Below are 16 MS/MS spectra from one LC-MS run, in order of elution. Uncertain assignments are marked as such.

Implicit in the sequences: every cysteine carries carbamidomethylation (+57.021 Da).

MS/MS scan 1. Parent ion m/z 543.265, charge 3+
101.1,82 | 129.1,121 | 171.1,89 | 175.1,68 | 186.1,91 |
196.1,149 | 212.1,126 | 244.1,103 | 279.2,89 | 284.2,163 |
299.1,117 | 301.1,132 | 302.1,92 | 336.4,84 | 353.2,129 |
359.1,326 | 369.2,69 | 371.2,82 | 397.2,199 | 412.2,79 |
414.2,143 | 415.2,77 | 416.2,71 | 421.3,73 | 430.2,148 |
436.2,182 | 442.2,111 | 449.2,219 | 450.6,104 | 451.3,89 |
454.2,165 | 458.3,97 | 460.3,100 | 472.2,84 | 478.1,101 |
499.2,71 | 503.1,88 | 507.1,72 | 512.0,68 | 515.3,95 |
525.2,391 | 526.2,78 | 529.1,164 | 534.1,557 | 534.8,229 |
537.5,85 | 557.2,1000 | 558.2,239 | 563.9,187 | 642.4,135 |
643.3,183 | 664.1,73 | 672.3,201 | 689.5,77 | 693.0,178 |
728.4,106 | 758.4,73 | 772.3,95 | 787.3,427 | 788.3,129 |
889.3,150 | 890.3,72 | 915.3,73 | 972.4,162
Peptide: ENPCPEQGDVIQIK as its M+1 isotope
Match confidence: 0.70
Fragment annotation: 563.9 = y10++ or b10++ | 129.1 = y1-H2O+ | 244.1 = b2+ | 772.3 = y7+ | 515.3 = y9++ | 371.2 = y3-NH3+

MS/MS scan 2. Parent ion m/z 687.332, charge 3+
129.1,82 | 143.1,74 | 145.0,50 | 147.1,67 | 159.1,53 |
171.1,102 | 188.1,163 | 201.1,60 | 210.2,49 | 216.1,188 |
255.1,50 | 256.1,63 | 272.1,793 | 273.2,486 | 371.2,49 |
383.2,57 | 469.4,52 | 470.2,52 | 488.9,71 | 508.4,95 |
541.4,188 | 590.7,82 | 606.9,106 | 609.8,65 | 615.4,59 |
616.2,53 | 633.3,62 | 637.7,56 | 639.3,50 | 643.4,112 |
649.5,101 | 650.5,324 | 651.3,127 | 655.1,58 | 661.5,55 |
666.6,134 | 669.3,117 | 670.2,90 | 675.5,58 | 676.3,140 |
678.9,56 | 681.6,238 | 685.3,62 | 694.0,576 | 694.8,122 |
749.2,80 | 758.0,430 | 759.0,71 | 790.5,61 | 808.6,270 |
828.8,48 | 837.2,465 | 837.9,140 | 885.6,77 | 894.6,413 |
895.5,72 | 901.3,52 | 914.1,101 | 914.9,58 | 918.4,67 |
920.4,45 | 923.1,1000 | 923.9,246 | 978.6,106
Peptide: NTGN[Deamidated]GTQSSMGSPLTRPTPR
Match confidence: 0.90
Explained intensity: 58% | Backbone bonds with an ion: 13 of 19
Fragment annotation: 923.1 = y18++ | 272.1 = y2+ | 694.0 = y13++ | 837.2 = y16++ | 758.0 = y14++ | 894.6 = y17++ | 650.5 = y12++ | 808.6 = y15++ | 681.6 = p-H2O+++ | 216.1 = b2+ | 541.4 = y10++ | 188.1 = a2+ | 606.9 = y11++ | 914.1 = y18-H2O++ | 649.5 = y19+++ | 256.1 = b3-NH3+ | 470.2 = y4+ | 469.4 = y8++ | 371.2 = b4-NH3+

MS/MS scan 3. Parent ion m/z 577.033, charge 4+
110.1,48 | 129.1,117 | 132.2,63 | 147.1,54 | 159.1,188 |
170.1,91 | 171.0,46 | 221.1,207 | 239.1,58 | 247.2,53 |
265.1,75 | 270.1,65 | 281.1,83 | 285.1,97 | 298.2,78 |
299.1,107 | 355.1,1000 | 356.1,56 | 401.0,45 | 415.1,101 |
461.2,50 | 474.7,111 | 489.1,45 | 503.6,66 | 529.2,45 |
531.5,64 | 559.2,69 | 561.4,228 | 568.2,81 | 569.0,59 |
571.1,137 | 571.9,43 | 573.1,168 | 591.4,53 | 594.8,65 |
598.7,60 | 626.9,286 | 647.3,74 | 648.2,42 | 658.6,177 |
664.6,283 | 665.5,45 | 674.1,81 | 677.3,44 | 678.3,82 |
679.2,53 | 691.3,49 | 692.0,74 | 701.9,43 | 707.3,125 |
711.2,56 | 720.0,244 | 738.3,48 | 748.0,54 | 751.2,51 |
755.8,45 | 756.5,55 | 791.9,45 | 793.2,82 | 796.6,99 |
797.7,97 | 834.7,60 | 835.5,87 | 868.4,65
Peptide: WKPPQGTESIKMEN[Deamidated]GQSTGTK
Match confidence: 0.85
Explained intensity: 21% | Backbone bonds with an ion: 7 of 20
Fragment annotation: 626.9 = b11++ | 664.6 = y19+++ | 159.1 = immonium W | 707.3 = y20+++ | 129.1 = y1-H2O+ | 678.3 = y7+ | 793.2 = y8+ | 298.2 = b2-NH3+ | 147.1 = y1+ | 591.4 = y11++ | 677.3 = b6-NH3+

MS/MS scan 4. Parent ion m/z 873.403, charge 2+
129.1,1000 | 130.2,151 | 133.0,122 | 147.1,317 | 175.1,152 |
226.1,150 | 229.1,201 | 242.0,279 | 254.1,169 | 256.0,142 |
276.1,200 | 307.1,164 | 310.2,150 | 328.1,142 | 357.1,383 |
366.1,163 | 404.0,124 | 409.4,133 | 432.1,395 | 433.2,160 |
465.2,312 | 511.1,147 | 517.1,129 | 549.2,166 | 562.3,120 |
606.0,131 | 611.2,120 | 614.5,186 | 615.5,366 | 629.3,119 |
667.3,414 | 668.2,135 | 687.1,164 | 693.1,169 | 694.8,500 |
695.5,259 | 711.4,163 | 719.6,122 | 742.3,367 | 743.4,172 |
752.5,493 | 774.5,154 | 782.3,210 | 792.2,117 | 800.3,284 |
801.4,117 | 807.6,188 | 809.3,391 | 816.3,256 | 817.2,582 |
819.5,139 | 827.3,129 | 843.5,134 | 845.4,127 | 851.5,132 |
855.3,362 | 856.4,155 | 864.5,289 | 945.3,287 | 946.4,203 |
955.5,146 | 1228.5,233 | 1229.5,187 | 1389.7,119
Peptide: IKDCPWYDRGFCK as its M+1 isotope
Match confidence: 0.99
Explained intensity: 38% | Backbone bonds with an ion: 10 of 12
Fragment annotation: 129.1 = y1-H2O+ | 694.8 = y10++ | 752.5 = y11++ | 667.3 = y5+ | 357.1 = b3+ | 147.1 = y1+ | 945.3 = y7+ or b7-H2O+ | 800.3 = b6+ | 242.0 = b2+ | 816.3 = y12++ | 1228.5 = y9+ | 782.3 = y6+ | 1229.5 = y9+ M+1 | 307.1 = y2+ | 511.1 = y4+ | 668.2 = y5+ M+1 | 517.1 = b4+ | 801.4 = b6+ M+1

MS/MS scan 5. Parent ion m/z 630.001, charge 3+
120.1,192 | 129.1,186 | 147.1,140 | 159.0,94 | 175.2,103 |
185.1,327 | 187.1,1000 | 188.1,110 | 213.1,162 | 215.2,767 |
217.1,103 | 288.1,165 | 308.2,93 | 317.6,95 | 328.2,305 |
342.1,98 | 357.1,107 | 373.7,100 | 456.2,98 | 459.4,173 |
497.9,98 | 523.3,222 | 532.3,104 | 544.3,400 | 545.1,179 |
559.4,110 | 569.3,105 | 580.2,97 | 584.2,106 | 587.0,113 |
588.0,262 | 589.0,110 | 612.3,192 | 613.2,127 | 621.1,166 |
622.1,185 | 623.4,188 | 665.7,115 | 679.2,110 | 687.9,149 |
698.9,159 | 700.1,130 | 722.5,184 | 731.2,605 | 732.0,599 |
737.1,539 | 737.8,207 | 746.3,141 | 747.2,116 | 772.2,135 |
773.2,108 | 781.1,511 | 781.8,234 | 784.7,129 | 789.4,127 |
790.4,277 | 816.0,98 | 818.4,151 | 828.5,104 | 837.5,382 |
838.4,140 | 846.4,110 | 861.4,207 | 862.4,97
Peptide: TLIVSEASPEN[Deamidated]GKESVVK
Match confidence: 0.98
Explained intensity: 40% | Backbone bonds with an ion: 10 of 17
Fragment annotation: 187.1 = a2+ | 215.2 = b2+ | 731.2 = y14++ | 781.1 = y15++ | 544.3 = y10++ | 837.5 = y16++ | 328.2 = b3+ | 588.0 = y11++ | 861.4 = y8+ | 623.4 = y12++ | 687.9 = y13++ | 746.3 = y7+ | 147.1 = y1+ | 862.4 = y8+ M+1

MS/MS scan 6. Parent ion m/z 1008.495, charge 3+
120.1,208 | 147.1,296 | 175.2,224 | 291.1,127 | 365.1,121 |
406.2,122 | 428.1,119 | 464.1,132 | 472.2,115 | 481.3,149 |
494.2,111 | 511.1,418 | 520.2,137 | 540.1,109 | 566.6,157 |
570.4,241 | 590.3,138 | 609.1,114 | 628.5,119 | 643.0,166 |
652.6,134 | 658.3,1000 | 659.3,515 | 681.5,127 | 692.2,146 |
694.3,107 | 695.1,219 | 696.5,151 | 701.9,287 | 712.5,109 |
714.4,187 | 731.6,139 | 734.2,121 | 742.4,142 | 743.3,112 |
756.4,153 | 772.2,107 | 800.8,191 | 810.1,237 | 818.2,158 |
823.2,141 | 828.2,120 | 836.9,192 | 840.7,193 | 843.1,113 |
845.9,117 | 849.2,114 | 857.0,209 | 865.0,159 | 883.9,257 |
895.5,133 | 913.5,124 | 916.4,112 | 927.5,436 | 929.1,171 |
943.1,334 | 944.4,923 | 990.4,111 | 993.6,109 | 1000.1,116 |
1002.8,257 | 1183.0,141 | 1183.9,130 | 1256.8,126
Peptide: RRDETGSGASGGLGSPGGLATPNPGDFPPAAR as its M+1 isotope
Match confidence: 0.85
Other candidates: RRDETGSGASGGLGSPGGLATPN[Deamidated]PGDFPPAAR [0.05]
Either deamidation, or the instrument picked a heavier isotope.
Explained intensity: 33% | Backbone bonds with an ion: 9 of 31
Fragment annotation (best match): 658.3 = y6+ or b5+ | 927.5 = y9+ | 511.1 = y5+ | 943.1 = b21++ | 175.2 = y1+ | 695.1 = b15++ | 857.0 = b19++ | 120.1 = immonium F | 800.8 = b18++ | 818.2 = y17++ | 1183.0 = y27++ or b26++ | 1256.8 = b27++ | 428.1 = b3+ | 540.1 = b4-NH3+ | 712.5 = y14++ | 772.2 = b17++

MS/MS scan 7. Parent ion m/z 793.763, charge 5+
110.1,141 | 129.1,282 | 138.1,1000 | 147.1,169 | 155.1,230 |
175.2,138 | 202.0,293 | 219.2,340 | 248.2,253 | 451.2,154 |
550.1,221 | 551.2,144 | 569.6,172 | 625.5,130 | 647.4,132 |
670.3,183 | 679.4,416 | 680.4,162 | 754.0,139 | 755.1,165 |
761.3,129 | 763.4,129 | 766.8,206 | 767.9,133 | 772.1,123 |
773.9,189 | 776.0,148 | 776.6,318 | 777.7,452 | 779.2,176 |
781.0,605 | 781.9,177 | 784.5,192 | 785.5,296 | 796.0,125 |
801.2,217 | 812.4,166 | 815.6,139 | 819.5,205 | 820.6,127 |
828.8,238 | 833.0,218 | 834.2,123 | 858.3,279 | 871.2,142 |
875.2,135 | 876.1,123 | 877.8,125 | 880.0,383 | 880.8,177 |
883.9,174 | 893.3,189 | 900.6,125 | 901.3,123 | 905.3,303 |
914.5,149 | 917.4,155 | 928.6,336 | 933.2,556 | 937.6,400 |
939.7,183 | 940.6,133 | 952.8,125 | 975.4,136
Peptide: AM[Oxidation]ETSTQSSGDHQEQHISVQEMQELKDTLSQSETK as its M+1 isotope
Match confidence: 0.85
Explained intensity: 16% | Backbone bonds with an ion: 6 of 34
Fragment annotation: 679.4 = y6+ | 219.2 = b2+ | 776.6 = b21+++ | 129.1 = y1-H2O+ | 248.2 = y2+ | 893.3 = y8+ | 147.1 = y1+ | 680.4 = y6+ M+1 | 110.1 = immonium H

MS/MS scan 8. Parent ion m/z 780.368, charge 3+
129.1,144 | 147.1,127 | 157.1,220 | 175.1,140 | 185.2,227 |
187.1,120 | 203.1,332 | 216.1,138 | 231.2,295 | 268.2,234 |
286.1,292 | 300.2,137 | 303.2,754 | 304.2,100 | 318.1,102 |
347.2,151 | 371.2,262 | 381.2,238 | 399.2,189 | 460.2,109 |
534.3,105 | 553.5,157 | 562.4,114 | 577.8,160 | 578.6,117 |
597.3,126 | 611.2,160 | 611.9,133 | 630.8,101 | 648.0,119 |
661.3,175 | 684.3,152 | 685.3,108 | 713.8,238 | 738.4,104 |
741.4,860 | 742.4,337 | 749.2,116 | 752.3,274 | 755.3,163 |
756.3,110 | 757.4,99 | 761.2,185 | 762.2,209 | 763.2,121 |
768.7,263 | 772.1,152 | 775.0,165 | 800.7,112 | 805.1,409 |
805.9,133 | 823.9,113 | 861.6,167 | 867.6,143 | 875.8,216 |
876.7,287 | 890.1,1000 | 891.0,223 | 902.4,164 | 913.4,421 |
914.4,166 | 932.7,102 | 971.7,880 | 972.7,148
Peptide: TESASLSQSQVN[Deamidated]GFFASHLGDR
Match confidence: 0.90
Explained intensity: 22% | Backbone bonds with an ion: 12 of 21
Fragment annotation: 203.1 = a2+ | 231.2 = b2+ | 768.7 = y14++ | 371.2 = b4-H2O+ | 157.1 = y1-H2O+ | 875.8 = y16++ | 902.4 = y8+ | 755.3 = y7+ | 684.3 = y6+ | 347.2 = y3+ | 175.1 = y1+ | 300.2 = b3-H2O+ | 597.3 = y5+ | 460.2 = y4+ | 738.4 = y7-NH3+ | 318.1 = b3+ | 932.7 = y17++

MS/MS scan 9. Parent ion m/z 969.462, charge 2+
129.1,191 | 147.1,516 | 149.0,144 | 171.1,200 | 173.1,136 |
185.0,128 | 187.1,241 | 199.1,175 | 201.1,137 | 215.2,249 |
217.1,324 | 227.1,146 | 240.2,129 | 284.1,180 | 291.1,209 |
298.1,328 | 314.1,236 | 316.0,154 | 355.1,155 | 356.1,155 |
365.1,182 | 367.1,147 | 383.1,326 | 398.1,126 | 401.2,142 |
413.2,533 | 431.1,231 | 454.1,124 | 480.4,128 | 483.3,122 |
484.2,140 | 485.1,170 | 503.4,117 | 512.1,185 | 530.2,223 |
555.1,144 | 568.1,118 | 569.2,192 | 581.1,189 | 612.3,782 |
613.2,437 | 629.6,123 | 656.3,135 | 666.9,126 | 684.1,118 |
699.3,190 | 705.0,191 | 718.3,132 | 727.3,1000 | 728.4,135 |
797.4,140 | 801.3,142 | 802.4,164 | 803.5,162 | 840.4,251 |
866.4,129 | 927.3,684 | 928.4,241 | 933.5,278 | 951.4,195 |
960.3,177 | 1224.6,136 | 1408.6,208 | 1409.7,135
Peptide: VDVSEPSPTVSLN[Deamidated]GTCFK
Match confidence: 0.98
Explained intensity: 47% | Backbone bonds with an ion: 13 of 17
Fragment annotation: 727.3 = y6+ | 612.3 = y5+ | 927.3 = y8+ | 147.1 = y1+ | 383.1 = b4-H2O+ | 840.4 = y7+ | 215.2 = b2+ | 928.4 = y8+ M+1 | 187.1 = a2+ | 314.1 = b3+ | 530.2 = b5+ | 1408.6 = y13+ | 705.0 = y13++ | 129.1 = y1-H2O+ | 512.1 = b5-H2O+ | 960.3 = p-H2O++ | 555.1 = y4+ | 401.2 = b4+ | 1224.6 = y11+ | 728.4 = y6+ M+1 | 1409.7 = y13+ M+1 | 656.3 = y12++ | 454.1 = y3+

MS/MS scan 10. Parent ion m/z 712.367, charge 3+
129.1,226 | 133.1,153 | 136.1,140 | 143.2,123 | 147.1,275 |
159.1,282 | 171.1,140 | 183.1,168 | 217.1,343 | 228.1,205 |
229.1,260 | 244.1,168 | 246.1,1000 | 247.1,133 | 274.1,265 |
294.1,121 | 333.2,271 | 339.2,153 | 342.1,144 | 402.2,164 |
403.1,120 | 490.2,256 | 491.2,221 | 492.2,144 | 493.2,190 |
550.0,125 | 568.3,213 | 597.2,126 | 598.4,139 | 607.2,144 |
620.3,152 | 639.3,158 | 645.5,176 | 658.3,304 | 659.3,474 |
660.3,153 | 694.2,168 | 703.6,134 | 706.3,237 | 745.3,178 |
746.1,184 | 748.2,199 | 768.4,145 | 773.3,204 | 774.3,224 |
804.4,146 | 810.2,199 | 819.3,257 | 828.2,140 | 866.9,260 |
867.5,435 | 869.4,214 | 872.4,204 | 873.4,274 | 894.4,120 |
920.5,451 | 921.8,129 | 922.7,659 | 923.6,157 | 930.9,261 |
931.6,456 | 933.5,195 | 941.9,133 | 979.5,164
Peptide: CLQNESLIDKESASLLWK as its M+1 isotope
Match confidence: 0.98
Explained intensity: 27% | Backbone bonds with an ion: 7 of 17
Fragment annotation: 246.1 = a2+ | 159.1 = immonium W | 147.1 = y1+ | 333.2 = y2+ | 274.1 = b2+ | 930.9 = y16++ | 706.3 = p-H2O+++ | 129.1 = y1-H2O+ | 810.2 = y14++ | 933.5 = y8+ | 745.3 = b13++ or y13++ | 402.2 = b3+ | 133.1 = a1+ | 804.4 = y7+

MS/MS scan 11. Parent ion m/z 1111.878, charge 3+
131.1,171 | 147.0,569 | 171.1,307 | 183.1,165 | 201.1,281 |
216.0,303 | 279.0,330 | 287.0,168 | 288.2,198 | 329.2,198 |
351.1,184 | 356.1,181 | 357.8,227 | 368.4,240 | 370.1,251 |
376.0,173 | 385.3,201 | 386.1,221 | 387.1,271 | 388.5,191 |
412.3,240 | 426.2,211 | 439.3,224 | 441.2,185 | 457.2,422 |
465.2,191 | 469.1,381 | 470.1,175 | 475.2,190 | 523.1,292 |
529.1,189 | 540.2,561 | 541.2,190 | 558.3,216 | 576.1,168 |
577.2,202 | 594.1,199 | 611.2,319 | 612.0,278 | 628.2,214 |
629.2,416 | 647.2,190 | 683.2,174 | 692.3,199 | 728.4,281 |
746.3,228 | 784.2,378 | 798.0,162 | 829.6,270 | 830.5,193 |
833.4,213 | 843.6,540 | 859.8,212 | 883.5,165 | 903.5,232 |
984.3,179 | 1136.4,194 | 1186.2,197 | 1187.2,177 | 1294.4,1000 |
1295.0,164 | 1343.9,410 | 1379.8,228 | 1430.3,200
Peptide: SGASTATAVTDVPSGNLAGAGEAGKLEEVM[Oxidation]QELR as its M+1 isotope
Match confidence: 0.65
Other candidates: SGASTATAVTDVPSGN[Deamidated]LAGAGEAGKLEEVM[Oxidation]QELR [0.10]
Either deamidation, or the instrument picked a heavier isotope.
Fragment annotation (best match): 1294.4 = y25++ | 457.2 = b6-H2O+ | 629.2 = b8-H2O+ | 1343.9 = y26++ | 216.0 = b3+ | 728.4 = b9-H2O+ | 829.6 = b19++ or y24+++ | 903.5 = y7-NH3+ | 746.3 = b9+ | 386.1 = b5-H2O+ | 558.3 = b7-H2O+ | 692.3 = y5+ | 288.2 = y2+ | 1186.2 = y23++ | 1136.4 = y22++ | 475.2 = b6+ | 647.2 = b8+ | 576.1 = b7+

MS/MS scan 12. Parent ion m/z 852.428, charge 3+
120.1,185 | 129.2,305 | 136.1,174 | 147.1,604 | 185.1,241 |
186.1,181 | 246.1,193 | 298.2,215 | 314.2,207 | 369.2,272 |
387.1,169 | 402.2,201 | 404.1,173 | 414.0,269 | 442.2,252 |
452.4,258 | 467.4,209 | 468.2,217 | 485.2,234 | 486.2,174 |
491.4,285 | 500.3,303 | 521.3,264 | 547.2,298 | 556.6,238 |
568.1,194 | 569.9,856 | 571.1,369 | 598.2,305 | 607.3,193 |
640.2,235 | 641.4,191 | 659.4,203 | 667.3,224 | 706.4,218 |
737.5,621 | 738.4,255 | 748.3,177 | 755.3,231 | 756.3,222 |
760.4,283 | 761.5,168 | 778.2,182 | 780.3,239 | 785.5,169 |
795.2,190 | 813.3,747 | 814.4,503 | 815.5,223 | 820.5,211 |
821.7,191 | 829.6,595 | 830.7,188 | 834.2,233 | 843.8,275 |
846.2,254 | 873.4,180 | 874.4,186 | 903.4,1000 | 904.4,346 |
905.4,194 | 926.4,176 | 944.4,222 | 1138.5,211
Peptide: QQEVLVSLPSPSEQEPAECSLVK as its M+1 isotope
Match confidence: 0.90
Explained intensity: 28% | Backbone bonds with an ion: 7 of 22
Fragment annotation: 903.4 = y8+ | 737.5 = y13++ | 147.1 = y1+ | 829.6 = y15++ | 904.4 = y8+ M+1 | 129.2 = y1-H2O+ or b2++ | 598.2 = b5+ | 452.4 = y8++ | 846.2 = p-H2O+++ | 485.2 = b4+ | 468.2 = b4-NH3+ | 246.1 = y2+

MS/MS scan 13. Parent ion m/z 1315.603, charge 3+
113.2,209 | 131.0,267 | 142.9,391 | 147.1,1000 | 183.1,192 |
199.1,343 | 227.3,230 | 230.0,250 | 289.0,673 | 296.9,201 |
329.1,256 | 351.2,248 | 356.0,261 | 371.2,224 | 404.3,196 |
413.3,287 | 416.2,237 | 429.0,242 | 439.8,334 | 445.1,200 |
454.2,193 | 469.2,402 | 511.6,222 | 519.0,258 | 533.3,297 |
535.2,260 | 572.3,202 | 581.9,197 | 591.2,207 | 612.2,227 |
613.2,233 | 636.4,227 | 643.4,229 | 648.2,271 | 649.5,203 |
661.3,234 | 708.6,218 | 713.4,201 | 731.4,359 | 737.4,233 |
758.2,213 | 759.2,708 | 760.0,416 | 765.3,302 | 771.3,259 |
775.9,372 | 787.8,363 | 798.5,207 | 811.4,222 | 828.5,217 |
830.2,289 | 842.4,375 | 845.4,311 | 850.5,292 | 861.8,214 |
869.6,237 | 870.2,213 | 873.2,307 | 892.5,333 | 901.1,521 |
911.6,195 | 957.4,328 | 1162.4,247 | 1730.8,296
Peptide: VVDTESGAAAAVEKLEEVTAGTQLGPEEPCEQEDDNR as its M+1 isotope
Match confidence: 0.90
Explained intensity: 28% | Backbone bonds with an ion: 12 of 36
Fragment annotation: 759.2 = b8+ | 289.0 = y2+ | 901.1 = b10+ | 775.9 = y6+ | 787.8 = y13++ | 199.1 = b2+ | 533.3 = y8++ | 850.5 = b17++ | 830.2 = b9+ | 648.2 = y5+ | 519.0 = y4+ | 1162.4 = y9+ | 613.2 = b6-H2O+ | 758.2 = y6-H2O+ | 581.9 = y9++

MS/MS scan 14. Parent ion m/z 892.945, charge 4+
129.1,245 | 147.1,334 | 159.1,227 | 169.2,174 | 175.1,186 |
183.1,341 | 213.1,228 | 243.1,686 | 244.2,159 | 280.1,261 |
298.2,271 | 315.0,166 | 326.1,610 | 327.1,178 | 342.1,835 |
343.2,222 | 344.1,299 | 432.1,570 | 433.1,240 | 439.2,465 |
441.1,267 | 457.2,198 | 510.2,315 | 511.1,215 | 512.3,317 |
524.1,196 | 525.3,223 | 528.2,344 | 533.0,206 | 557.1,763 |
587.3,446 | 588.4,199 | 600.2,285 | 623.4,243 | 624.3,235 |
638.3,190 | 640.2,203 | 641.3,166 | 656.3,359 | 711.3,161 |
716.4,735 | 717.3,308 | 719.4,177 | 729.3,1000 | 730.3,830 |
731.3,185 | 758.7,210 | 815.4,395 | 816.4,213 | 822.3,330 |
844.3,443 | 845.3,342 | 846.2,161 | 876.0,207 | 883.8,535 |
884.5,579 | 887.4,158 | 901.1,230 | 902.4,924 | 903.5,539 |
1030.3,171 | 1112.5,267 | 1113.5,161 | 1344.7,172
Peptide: ETLLAQPVEWKPSGTEQCQDASPLSVEGELLR as its M+1 isotope
Match confidence: 0.90
Explained intensity: 39% | Backbone bonds with an ion: 12 of 31
Fragment annotation: 902.4 = y8+ | 716.4 = y6+ | 326.1 = b3-H2O+ | 903.5 = y8+ M+1 | 883.8 = b16++ | 439.2 = b4-H2O+ | 587.3 = y5+ | 815.4 = y7+ | 656.3 = b6+ | 528.2 = b5+ | 510.2 = b5-H2O+ | 717.3 = y6+ M+1 | 344.1 = b3+ | 600.2 = y11++ | 1112.5 = y10+ | 213.1 = b2-H2O+ | 159.1 = immonium W | 816.4 = y7+ M+1 | 588.4 = y5+ M+1 | 457.2 = b4+ | 638.3 = b6-H2O+ | 175.1 = y1+ | 1113.5 = y10+ M+1

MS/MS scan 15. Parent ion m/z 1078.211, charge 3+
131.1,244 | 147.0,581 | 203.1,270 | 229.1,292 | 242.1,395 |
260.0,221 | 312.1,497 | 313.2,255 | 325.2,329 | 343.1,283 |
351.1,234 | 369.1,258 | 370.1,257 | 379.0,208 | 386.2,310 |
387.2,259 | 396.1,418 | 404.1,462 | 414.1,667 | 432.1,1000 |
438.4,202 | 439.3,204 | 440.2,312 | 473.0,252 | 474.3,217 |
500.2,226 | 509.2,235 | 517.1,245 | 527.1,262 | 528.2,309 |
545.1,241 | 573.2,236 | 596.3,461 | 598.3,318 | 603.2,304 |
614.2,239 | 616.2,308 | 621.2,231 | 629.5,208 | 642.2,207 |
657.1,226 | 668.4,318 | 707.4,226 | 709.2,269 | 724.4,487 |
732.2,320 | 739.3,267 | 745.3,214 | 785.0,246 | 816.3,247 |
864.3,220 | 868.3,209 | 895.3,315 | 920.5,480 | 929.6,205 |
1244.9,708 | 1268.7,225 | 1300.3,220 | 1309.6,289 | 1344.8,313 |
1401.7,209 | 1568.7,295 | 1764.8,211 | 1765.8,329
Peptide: N[Deamidated]GSTAIAEPVASLQKPVPVFGCIYEAQQEK
Match confidence: 0.90
Explained intensity: 42% | Backbone bonds with an ion: 12 of 29
Fragment annotation: 432.1 = b5+ | 1244.9 = y22++ | 414.1 = b5-H2O+ | 147.0 = y1+ | 404.1 = y3+ | 242.1 = b3-H2O+ | 732.2 = y6+ | 895.3 = y7+ | 1344.8 = y24++ | 528.2 = b6-NH3+ | 616.2 = b7+ | 603.2 = y5+ | 1568.7 = y13+ | 1309.6 = y23++ | 343.1 = b4-H2O+ | 527.1 = b6-H2O+ | 785.0 = y13++ | 545.1 = b6+ | 260.0 = b3+ | 1300.3 = y23-H2O++ | 745.3 = b8+ | 1764.8 = y15+ | 1401.7 = y25++

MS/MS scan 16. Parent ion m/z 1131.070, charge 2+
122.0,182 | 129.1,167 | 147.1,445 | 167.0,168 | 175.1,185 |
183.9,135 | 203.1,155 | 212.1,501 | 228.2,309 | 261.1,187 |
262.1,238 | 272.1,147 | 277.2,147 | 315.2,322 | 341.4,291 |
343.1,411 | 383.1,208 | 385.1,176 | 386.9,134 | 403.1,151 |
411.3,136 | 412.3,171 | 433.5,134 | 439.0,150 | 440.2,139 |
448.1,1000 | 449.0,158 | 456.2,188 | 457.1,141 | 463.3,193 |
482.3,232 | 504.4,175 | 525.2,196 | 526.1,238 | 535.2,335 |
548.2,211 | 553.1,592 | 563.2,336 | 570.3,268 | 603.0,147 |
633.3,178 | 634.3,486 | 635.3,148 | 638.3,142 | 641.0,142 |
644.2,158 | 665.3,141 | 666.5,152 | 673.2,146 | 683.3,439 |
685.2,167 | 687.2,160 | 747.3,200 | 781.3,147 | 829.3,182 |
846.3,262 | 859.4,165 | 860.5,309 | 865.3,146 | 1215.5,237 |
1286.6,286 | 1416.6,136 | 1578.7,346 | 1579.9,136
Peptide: ASALLNLYEAPEELLAN[Deamidated]GESR
Match confidence: 0.98
Explained intensity: 50% | Backbone bonds with an ion: 13 of 20
Fragment annotation: 448.1 = y4+ | 553.1 = b6-NH3+ | 212.1 = b3-H2O+ | 634.3 = y6+ | 683.3 = b7+ | 343.1 = b4+ | 1578.7 = y14+ | 563.2 = y5+ | 315.2 = a4+ | 860.5 = y8+ | 1286.6 = y12+ | 570.3 = b6+ | 846.3 = b8+ or y15++ | 262.1 = y2+ | 1215.5 = y11+ | 747.3 = y7+ | 456.2 = b5+ | 175.1 = y1+ | 829.3 = b8-NH3+ | 449.0 = y4+ M+1 | 635.3 = y6+ M+1 | 665.3 = b7-H2O+ | 1579.9 = y14+ M+1

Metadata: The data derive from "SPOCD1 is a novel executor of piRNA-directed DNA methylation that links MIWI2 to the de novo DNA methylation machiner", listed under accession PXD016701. Sample origin: Mus musculus. The study asks how the piRNA-guided protein MIWI2 directs de novo DNA methylation of young transposable elements in male foetal germ cells. Anti-HA affinity purifications from foetal testes of mice carrying HA-tagged SPOCD1 were compared with the same purification from wild-type testes to find SPOCD1-associated proteins, with lysates treated with benzonase. The sample: material: foetal testis; time: embryonic day 16.5; genotype: Spocd1 HA-tagged (Spocd1HA/+); treatment: benzonase; extract: anti-HA immunoprecipitation. The peptides result from digestion with trypsin. Spectra were acquired by HCD fragmentation; the instrument was Orbitrap Fusion Lumos. Fragments were measured at unit resolution, so match them within 0.5 m/z.